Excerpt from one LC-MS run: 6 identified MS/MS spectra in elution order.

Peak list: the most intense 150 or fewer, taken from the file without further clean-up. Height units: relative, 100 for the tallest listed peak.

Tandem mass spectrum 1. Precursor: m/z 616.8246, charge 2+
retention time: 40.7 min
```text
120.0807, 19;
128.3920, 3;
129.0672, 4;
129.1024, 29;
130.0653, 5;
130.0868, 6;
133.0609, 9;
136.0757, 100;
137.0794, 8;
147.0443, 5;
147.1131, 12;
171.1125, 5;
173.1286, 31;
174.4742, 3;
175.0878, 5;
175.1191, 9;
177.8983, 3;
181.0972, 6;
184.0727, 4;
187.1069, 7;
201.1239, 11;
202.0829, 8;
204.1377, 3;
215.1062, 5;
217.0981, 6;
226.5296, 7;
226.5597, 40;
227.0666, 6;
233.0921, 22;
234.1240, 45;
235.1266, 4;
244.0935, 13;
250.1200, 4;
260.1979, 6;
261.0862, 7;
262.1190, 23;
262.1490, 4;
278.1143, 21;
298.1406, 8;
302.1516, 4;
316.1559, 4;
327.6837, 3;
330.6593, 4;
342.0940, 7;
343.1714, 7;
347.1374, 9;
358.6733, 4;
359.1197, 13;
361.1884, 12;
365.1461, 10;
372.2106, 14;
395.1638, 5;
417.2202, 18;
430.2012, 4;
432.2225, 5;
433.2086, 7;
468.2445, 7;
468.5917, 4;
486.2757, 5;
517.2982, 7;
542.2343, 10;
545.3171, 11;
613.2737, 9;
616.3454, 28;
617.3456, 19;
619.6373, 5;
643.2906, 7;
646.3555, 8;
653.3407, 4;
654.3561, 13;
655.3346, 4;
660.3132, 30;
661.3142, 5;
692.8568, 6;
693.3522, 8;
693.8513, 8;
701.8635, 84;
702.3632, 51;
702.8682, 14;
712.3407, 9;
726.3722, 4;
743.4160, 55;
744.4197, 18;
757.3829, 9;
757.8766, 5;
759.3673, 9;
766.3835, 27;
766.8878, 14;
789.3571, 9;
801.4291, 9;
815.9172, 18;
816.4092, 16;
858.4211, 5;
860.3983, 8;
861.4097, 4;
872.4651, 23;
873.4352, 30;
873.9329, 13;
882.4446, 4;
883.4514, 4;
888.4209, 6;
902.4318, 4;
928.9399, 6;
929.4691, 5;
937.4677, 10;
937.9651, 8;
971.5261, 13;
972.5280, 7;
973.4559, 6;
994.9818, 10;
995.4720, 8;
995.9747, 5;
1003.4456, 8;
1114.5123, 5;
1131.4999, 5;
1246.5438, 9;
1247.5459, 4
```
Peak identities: 147.1131 y1 +K, 260.1979 y2 +I, 517.2982 y5 +DAA, 654.3561 y6 +H, 327.6837 y6++, 801.4291 y7 +F, 872.4651 y8 +A, 971.5261 y9 +V, 486.2757 y9++, 262.1190 b2 +NF, 361.1884 b3 +V, 432.2225 b4 +A, 973.4559 b9, 129.1024 y1-H2O, 130.0868 y1-NH3, 234.1240 a2, 120.0807 imm F, 235.1266 a2 iso1, 972.5280 y9 iso1
Ranked matches:
#1 NFVAFHDAAIK 0.99
Mods: none
Backbone bonds with an ion: 7 of 10

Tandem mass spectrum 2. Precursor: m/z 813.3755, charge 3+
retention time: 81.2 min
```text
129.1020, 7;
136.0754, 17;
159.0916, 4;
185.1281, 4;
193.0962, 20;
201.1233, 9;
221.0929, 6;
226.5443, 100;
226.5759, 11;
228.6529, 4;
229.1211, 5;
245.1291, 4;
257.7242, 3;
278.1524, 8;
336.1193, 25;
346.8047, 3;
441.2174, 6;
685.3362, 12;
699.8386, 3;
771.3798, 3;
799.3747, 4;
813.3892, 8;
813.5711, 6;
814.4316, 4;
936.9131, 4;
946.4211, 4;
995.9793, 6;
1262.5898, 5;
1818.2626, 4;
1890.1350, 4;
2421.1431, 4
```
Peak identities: 278.1524 y2 +MK, 441.2174 y3 +Y, 685.3362 y5 +PF, 799.3747 y6 +N, 1262.5898 y9 +NWY, 221.0929 b2 +GY, 336.1193 b3 +D, 129.1020 y1-H2O, 936.9131 y15-H2O++, 193.0962 a2, 136.0754 imm Y, 159.0916 imm W
Ranked matches:
#1 GYDIVQDEAGKNWYNPFYMK 0.90
Mods: none
Backbone bonds with an ion: 7 of 19
Protein match: NAD-binding protein (FOMPIDRAFT_148670, S8FSR0)

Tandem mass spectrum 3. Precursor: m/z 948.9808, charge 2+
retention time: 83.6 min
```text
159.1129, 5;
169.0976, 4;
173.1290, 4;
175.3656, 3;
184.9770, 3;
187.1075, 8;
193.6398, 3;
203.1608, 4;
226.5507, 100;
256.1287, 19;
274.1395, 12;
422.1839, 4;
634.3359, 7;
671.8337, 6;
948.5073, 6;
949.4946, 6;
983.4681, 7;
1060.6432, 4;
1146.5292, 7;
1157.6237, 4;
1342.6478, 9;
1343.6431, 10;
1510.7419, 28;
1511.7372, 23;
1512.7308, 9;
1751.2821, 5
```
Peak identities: 422.1839 y3 +C(+57.02)SR, 634.3359 y5 +IV, 983.4681 y8 +YAD, 1146.5292 y9 +Y, 1342.6478 y11 +PV, 671.8337 y11++, 1510.7419 y13 +PA, 187.1075 b2 +SV, 274.1395 b3 +S, 169.0976 b2-H2O, 256.1287 b3-H2O, 159.1129 a2, 1343.6431 y11 iso1, 1511.7372 y13 iso1, 1512.7308 y13 iso2
Ranked matches:
#1 SVSIPAPVYYADIVC(+57.02)SR 0.99
Mods: carbamidomethylation on C15
Backbone bonds with an ion: 8 of 16
Protein match: Argonaute-like protein (FOMPIDRAFT_1058570, S8FRA0)

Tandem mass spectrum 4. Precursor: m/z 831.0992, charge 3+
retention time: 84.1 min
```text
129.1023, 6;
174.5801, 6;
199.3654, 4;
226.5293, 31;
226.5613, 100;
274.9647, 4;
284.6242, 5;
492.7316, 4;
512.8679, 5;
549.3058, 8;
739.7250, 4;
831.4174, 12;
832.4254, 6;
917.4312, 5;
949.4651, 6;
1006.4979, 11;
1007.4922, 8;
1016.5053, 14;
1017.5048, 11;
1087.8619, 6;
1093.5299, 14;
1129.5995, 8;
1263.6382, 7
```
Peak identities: 549.3058 y5, 949.4651 y9, 1006.4979 y10 +G, 1093.5299 y11 +S, 1263.6382 y13 +GI, 917.4312 b8, 1016.5053 b9 +V, 1129.5995 b10 +L, 129.1023 y1-H2O, 1007.4922 y10 iso1, 1017.5048 b9 iso1
Ranked matches:
#1 ASSDEKWLVLVGISGNATNPSAFK 0.90
Mods: none
Backbone bonds with an ion: 8 of 23
Protein match: Clathrin heavy chain (FOMPIDRAFT_98027, S8FRR9)

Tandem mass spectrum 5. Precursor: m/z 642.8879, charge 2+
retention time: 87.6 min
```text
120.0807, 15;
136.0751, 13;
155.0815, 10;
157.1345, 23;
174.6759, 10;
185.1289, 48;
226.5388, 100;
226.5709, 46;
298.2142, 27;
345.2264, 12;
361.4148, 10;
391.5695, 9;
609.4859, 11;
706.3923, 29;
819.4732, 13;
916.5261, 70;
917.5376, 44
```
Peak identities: 345.2264 y3 +AVR, 706.3923 y6 +FVD, 819.4732 y7 +I, 916.5261 y8 +P, 185.1289 b2 +AL, 298.2142 b3 +L, 157.1345 a2, 120.0807 imm F, 917.5376 y8 iso1
Ranked matches:
#1 ALLAPIFVDAVR 0.99
Mods: none
Backbone bonds with an ion: 6 of 11
Protein match: Conserved oligomeric Golgi complex subunit 8 (FOMPIDRAFT_1046312, S8EFL1)

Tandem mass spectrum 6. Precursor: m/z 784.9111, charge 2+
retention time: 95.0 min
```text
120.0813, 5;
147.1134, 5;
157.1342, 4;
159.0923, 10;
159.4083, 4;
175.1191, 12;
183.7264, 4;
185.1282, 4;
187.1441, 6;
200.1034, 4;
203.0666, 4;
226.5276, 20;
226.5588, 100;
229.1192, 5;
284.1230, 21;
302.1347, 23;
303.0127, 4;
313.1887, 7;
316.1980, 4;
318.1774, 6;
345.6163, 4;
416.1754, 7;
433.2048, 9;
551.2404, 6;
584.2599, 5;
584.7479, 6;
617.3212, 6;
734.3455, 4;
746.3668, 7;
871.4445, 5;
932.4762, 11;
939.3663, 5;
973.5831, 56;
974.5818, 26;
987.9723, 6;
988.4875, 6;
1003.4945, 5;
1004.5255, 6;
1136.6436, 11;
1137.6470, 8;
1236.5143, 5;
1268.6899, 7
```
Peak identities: 175.1191 y1 +R, 973.5831 y9, 1136.6436 y10 +Y, 203.0666 b2 +DS, 302.1347 b3 +V, 284.1230 b3-H2O, 120.0813 imm F, 974.5818 y9 iso1, 1137.6470 y10 iso1
Ranked matches:
#1 DSVMYPSGAILIFR 0.90
Mods: none
Backbone bonds with an ion: 5 of 13
Protein match: Cytochrome P450 (FOMPIDRAFT_1033094, S8DQQ5)

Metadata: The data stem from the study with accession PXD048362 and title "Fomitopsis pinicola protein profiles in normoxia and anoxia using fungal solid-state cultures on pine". Organism of origin: Fomitopsis pinicola. Proteins were digested with trypsin. Instrument | Orbitrap Exploris 480.